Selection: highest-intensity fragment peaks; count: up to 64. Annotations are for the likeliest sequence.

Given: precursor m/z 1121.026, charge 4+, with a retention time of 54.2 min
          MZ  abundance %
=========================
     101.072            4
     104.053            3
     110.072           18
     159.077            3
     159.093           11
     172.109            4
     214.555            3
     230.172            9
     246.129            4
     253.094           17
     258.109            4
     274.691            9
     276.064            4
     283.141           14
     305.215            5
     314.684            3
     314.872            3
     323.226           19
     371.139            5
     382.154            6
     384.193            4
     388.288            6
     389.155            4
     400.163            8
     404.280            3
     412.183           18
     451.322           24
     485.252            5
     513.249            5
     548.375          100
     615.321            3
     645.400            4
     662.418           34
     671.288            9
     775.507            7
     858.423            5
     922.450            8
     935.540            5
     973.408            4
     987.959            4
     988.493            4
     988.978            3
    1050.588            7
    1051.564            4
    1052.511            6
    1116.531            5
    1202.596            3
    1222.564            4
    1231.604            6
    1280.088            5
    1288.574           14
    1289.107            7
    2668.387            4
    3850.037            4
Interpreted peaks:
101.072 → Imm-Q
104.053 → Imm-M
110.072 → Imm-H
159.077 → internal GT
159.093 → Imm-W
258.109 → internal QE
274.691 → y2 2+
276.064 → internal DC(cam)
283.141 → internal ANP
305.215 → whole tag
384.193 → internal TANP
412.183 → internal PGQE
451.322 → y1
548.375 → y2
662.418 → y3
671.288 → internal PGQEMQ
775.507 → y4
922.450 → b13 2+
935.540 → y5
1116.531 → b16 2+
1222.564 → b19-NH3 2+
Top candidate: (tmtpro)-HDFIGEFTSTFQEMQEGTANPGQEMQWDC(cam)INPK(tmtpro)
Estimated probability: 0.90
Chemical formula: C183[13C]14H292N46[15N]4O63S3
Intensity explained: 61%
Bond coverage: 7 of 32
Organism: Mus musculus
Stretches of unproven order: H1-E13, M14-E16, G17-D28

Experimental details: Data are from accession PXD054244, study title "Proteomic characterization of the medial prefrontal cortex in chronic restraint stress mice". Sample species: Mus musculus. Sample details: material: medial prefrontal cortex. The peptides come from proteins digested with trypsin. Spectrometer: Orbitrap Fusion Lumos.